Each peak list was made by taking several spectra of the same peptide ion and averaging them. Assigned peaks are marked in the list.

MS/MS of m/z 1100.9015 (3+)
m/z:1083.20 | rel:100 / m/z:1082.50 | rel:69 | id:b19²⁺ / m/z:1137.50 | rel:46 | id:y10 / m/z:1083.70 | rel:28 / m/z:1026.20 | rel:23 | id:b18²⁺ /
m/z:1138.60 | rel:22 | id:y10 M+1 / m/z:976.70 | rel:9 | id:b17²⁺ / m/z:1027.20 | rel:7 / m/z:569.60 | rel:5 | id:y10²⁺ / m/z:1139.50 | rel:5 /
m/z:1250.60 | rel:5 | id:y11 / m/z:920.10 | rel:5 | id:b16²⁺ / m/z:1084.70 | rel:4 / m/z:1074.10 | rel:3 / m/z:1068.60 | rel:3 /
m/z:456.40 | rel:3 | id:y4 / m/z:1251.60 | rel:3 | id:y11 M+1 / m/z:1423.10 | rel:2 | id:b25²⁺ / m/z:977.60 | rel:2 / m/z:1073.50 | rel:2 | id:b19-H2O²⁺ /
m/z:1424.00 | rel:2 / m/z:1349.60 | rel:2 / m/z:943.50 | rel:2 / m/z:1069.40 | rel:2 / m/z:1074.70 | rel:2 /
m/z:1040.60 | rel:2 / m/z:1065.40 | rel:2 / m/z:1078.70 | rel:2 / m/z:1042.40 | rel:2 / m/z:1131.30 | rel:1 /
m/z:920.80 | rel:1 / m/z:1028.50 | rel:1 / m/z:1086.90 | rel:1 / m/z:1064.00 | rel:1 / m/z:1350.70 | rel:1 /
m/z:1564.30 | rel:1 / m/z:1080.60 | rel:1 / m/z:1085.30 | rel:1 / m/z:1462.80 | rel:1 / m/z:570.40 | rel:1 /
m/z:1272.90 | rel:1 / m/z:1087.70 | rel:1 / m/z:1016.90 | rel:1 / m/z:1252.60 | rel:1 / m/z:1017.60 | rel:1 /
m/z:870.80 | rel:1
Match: DRHDLIAGIDEFLDEVIVLPPGEWDPAIR
Confidence: highly likely, 90%
Close rivals: none in contention
Mods: none
Protein: Electrogenic sodium bicarbonate cotransporter 1 (Slc4a4, Q9JI66)
Species: Rattus norvegicus
Residues the ladder does not order: D1-V16, P20-D25, P26-R29

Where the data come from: The origin of the sample is Rattus norvegicus. Peptide fragmentation: CID. MS2 resolution: low (0.5 m/z tolerance).